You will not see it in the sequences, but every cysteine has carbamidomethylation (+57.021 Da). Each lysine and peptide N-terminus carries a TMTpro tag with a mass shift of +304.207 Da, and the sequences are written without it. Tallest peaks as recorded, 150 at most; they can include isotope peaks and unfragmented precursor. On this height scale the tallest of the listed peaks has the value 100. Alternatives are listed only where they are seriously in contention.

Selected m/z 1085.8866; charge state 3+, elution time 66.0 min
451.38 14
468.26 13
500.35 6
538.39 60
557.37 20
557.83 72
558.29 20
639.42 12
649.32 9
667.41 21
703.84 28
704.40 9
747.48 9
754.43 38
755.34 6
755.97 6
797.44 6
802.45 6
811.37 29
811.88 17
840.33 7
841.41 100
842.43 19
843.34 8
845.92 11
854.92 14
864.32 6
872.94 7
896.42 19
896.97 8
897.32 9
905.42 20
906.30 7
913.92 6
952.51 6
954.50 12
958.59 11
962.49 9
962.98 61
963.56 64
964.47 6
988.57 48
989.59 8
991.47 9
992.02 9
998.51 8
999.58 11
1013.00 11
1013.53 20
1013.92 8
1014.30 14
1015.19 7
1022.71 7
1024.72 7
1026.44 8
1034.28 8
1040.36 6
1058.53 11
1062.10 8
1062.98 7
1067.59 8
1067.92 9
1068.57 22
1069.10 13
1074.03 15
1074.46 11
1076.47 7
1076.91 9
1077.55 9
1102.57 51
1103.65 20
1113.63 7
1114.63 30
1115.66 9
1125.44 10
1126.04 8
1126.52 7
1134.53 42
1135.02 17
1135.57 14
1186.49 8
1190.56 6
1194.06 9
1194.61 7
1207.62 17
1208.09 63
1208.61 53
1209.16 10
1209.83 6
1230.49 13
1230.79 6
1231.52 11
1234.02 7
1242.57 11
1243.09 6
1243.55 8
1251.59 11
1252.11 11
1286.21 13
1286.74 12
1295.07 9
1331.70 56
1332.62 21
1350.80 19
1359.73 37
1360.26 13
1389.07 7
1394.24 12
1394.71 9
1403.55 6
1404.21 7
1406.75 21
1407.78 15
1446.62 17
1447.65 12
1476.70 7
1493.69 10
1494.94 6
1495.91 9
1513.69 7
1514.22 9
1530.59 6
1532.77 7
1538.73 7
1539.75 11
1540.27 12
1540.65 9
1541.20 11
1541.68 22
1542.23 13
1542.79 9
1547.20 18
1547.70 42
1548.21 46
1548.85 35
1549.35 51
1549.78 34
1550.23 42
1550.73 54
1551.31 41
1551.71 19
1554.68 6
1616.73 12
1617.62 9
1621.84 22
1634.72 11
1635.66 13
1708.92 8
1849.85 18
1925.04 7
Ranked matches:
#1 YKVDYESQSTDTQNFSSESK | 0.99
Modifications: only the fixed ones
Chemical formula: C123[13C]21H222N28[15N]6O50
Precursor mass error: -0.6 ppm
Matched intensity: 47%
Backbone bonds with an ion: 18 of 19
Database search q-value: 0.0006
Neutral mass: 3254.638 Da
Residues whose order the peaks leave open: K2-V3
Ions assigned: 451.38: y1 +K | 538.39: y2 +S | 667.41: y3 +E | 754.43: y4 +S | 841.41: y5 +S | 988.57: y6 +F | 1102.57: y7 +N | 1230.49: y8 +Q | 1331.70: y9 +T | 1446.62: y10 +D | 1547.70: y11 +T | 1634.72: y12 +S | 1849.85: y14 +SQ | 468.26: b1 +Y | 999.58: b3 +KV | 500.35: b3++ | 1114.63: b4 +D | 557.83: b4++ | 639.42: b5++ +Y | 1406.75: b6 +E | 747.48: b7++ +S | 1621.84: b8 +Q | 1708.92: b9 +S | 854.92: b9++ | 905.42: b10++ +T | 1925.04: b11 +D | 962.98: b11++ | 1013.53: b12++ +T | 1077.55: b13++ +Q | 1134.53: b14++ +N | 1208.09: b15++ +F | 1251.59: b16++ +S | 1295.07: b17++ +S | 1359.73: b18++ +E | 872.94: y13-H2O++ | 1476.70: b7-NH3 | 1068.57: b13-H2O++ | 1242.57: b16-H2O++ | 1286.21: b17-H2O++ | 1350.80: b18-H2O++ | 755.34: y4 isotope | 842.43: y5 isotope | 989.59: y6 isotope | 1103.65: y7 isotope | 1115.66: b4 isotope | 1332.62: y9 isotope | 1407.78: b6 isotope | 1447.65: y10 isotope | 1635.66: y12 isotope

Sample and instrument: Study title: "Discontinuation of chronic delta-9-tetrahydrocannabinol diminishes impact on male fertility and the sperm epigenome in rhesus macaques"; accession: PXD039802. Taxonomy: Macaca mulatta. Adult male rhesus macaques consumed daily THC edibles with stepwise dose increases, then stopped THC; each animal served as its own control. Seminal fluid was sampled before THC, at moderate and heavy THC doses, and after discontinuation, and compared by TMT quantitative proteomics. The sample: run type: fraction series; material: seminal fluid; mixed conditions: pre-THC, moderate THC, heavy THC and post-discontinuation samples plus pooled reference. Proteolytic enzyme: trypsin. The spectra were recorded on Orbitrap Fusion. Fragment tolerance: 0.5 m/z.